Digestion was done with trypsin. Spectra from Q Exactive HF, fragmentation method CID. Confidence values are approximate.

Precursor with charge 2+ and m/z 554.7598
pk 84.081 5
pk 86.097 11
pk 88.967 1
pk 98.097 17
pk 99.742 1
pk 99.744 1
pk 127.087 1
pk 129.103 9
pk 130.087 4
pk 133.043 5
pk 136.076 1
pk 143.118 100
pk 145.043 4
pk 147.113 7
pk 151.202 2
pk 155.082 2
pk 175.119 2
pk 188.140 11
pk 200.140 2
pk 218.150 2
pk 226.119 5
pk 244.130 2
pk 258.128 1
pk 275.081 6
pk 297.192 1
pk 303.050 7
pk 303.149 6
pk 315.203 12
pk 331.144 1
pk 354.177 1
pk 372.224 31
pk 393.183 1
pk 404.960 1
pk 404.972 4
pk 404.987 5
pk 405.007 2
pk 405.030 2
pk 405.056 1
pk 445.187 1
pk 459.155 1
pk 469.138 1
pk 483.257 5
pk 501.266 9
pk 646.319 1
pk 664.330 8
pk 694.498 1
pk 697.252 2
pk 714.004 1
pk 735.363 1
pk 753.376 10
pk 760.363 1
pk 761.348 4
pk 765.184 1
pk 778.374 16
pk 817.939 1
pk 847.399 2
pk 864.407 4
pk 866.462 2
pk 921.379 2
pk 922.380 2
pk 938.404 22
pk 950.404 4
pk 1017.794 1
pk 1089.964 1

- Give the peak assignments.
  147.113 (y1), 218.150 (y2), 315.203 (y3), 372.224 (y4), 501.266 (y5), 664.330 (y6), 778.374 (y7), 938.404 (y8), 331.144 (b2), 445.187 (b3), 129.103 (y1-H2O), 130.087 (y1-NH3), 200.140 (y2-H2O), 297.192 (y3-H2O), 483.257 (y5-H2O), 646.319 (y6-H2O), 760.363 (y7-H2O), 761.348 (y7-NH3), 921.379 (y8-NH3), 143.118 (a1), 303.149 (a2), 127.087 (internal GP-CO), 155.082 (internal GP), 226.119 (internal GPA), 275.081 (internal C(cam)N), 84.081 (imm(K-NH3)), 86.097 (imm(L/I)), 133.043 (imm(C(cam))), 136.076 (imm(Y))

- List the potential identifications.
  * (cam)-IC(cam)NYEGPAK (prob. 85%)
* something else (prob. 15%)

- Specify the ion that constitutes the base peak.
  mz=143.118; ion=a1; description=the first residue (I), charge 1+, minus CO